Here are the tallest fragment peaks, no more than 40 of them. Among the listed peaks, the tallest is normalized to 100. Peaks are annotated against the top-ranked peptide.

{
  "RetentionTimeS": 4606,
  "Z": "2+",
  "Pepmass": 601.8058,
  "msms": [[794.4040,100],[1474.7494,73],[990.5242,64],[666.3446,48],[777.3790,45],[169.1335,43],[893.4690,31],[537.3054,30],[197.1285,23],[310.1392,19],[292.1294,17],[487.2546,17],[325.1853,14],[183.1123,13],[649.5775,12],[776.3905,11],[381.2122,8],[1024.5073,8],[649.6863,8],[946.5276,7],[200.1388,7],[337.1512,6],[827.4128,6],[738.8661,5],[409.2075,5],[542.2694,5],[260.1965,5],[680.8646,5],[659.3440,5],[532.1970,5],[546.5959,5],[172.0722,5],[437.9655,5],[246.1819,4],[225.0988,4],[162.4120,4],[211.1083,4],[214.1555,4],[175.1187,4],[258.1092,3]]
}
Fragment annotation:
y2 +VK 246.18
y5 +SGF 537.31
y6 +E 666.34
y7 +Q 794.40
y8 +V 893.47
y9 +P 990.52
b3 +(pyro)-QTP 310.14
b4 +V 409.21
y7-H2O 776.39
y7-NH3 777.38
y9-NH3++ 487.25
b3-H2O 292.13
a4 381.21
int PV-CO 169.13
int PV 197.13
int QE 258.11
int PVQ 325.19
Possible identities:
* (pyro)-QTPVQESGFVK, 99%
Calculated mass: 1201.5979 Da; Share of listed intensity explained: 70%; Backbone bonds with an ion: 6 of 10; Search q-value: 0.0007; From protein: Drebrin (dbn1, A0A6P6IUM6); Protein positions: 395-405; Order taken from the database: Q1-T2, S7-F9, V10-K11

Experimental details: Biological source: Carassius carassius. The sample: material: brain; extract: phosphopeptides (TiO2 enrichment). The digestion used trypsin. Spectrometer: Q Exactive.